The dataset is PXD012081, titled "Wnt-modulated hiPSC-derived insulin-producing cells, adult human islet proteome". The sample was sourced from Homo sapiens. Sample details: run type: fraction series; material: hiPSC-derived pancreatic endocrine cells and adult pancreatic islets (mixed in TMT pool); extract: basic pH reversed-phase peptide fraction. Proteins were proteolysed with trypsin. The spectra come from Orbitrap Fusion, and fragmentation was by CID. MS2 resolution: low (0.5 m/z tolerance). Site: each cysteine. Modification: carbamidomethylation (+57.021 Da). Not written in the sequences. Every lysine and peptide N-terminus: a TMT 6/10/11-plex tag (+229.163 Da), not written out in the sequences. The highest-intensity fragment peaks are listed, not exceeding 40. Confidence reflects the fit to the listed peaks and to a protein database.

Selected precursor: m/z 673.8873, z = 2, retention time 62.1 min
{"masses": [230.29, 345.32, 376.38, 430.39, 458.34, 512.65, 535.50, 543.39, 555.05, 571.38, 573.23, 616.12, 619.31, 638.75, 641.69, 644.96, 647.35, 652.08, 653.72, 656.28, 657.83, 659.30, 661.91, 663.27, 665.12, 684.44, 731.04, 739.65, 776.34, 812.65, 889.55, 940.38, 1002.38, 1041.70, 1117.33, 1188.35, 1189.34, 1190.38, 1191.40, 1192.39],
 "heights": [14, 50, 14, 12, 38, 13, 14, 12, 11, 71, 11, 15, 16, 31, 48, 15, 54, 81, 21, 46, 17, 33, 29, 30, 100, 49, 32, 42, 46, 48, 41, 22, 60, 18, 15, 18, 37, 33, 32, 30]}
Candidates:
* DLLIQQTMR (99%)
Elemental formula: C55[13C]4H104N15[15N]O17S
Theoretical neutral mass: 1345.7591 Da
Matched intensity: 46%
Source protein: E3 ubiquitin-protein ligase UBR5 (UBR5, O95071)
Position in protein: 2249-2257
Taxon: Homo sapiens
Residues whose order the peaks leave open: M8-R9
Peak labels:
b1 345.32
a2 430.39
b2 458.34
y4 535.50
a3 543.39
b3 571.38
y5 663.27
parent-H2O^2+ 665.12
b4 684.44
y6 776.34
b5 812.65
y7 889.55
b6 940.38
y8 1002.38
b7 1041.70